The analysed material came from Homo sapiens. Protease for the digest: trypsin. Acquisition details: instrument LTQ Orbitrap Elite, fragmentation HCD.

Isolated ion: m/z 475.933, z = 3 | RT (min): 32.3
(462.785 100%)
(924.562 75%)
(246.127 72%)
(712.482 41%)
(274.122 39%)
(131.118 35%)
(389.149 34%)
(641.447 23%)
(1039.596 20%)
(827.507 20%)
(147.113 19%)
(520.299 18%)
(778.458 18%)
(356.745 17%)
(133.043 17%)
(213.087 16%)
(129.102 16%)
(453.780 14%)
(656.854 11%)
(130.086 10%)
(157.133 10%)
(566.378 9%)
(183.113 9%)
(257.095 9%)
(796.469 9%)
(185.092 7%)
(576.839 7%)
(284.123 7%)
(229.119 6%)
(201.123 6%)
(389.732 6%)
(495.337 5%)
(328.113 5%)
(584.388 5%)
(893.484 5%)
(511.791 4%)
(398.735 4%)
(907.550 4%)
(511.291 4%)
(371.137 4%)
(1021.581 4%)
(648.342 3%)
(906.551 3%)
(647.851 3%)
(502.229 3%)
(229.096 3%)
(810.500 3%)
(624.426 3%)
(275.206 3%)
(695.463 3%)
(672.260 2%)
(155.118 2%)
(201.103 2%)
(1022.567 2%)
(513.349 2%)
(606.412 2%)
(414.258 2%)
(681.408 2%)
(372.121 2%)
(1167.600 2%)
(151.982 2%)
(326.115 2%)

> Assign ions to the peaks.
129.102 (y1-H2O) | 130.086 (y1-NH3) | 133.043 (Imm-C(cam)) | 147.113 (y1) | 185.092 (int(DP-CO)) | 201.123 (int(LD-CO)) | 213.087 (int(DP)) | 229.119 (int(LD)) | 246.127 (a2) | 274.122 (b2) | 275.206 (y2) | 284.123 (int(PDA)) | 328.113 (int(DPD)) | 356.745 (y6(2+)) | 389.149 (int(C(cam)LD)) | 414.258 (y7(2+)) | 453.780 (y8-H2O(2+)) | 462.785 (y8(2+)) | 495.337 (int(PRIK)) | 502.229 (b4) | 511.291 (y9-H2O(2+)) | 511.791 (y9-H2O(2+) iso1) | 520.299 (y9(2+)) | 576.839 (y10(2+)) | 641.447 (y5) | 647.851 (y11-H2O(2+)) | 648.342 (y11-NH3(2+)) | 656.854 (y11(2+)) | 695.463 (y6-NH3) | 712.482 (y6) | 827.507 (y7) | 906.551 (y8-H2O) | 924.562 (y8) | 1021.581 (y9-H2O) | 1022.567 (y9-NH3) | 1039.596 (y9)

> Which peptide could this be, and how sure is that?
IC(cam)LDPDAPRIKK [0.99]

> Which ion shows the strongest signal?
That's y8(2+) at m/z 462.785, in other words the last 8 residues (PDAPRIKK), charge 2+.